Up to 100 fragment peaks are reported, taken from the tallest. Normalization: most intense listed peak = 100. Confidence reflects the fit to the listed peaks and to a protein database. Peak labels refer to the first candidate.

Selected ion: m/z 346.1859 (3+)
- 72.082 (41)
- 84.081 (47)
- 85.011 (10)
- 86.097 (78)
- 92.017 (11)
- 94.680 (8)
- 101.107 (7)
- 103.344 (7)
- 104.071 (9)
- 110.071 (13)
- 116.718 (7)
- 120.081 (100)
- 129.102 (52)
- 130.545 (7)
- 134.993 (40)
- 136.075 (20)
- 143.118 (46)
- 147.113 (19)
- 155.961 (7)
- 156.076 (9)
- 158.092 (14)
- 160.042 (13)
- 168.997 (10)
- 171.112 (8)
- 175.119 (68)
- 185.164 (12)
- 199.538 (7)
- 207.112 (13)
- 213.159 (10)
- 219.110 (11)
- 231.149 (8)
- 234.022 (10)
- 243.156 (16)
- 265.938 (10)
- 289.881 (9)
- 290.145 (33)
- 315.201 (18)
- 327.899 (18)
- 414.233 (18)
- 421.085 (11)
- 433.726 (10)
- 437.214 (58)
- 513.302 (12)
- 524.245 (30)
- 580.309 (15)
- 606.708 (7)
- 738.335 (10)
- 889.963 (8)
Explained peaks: 175.119 = y1+ +R; 290.145 = y2+ +D; 437.214 = y3+ +F; 219.110 = y3++; 524.245 = y4+ +S; 738.335 = y6+ +DV; 433.726 = y7++ +K; 171.112 = b2+ +GI; 414.233 = b4+ +KD; 513.302 = b5+ +V; 158.092 = y1-NH3+; 143.118 = a2+; 72.082 = imm(V); 84.081 = imm(K-NH3); 86.097 = imm(L/I); 101.107 = imm(K); 120.081 = imm(F)
Suggested sequence: GIKDVSFDR
Estimated probability: 99%
PTMs: none
Chemical formula: C45H73N13O15
Mass error: +0.9 ppm
Explained intensity: 59%
Bonds covered: 7 of 8
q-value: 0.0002
Precursor neutral mass: 1035.536 Da

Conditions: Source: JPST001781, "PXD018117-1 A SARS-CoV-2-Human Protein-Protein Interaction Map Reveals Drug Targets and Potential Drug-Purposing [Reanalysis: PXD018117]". Peptides were produced with trypsin as the protease. Acquisition was done on Q Exactive Plus.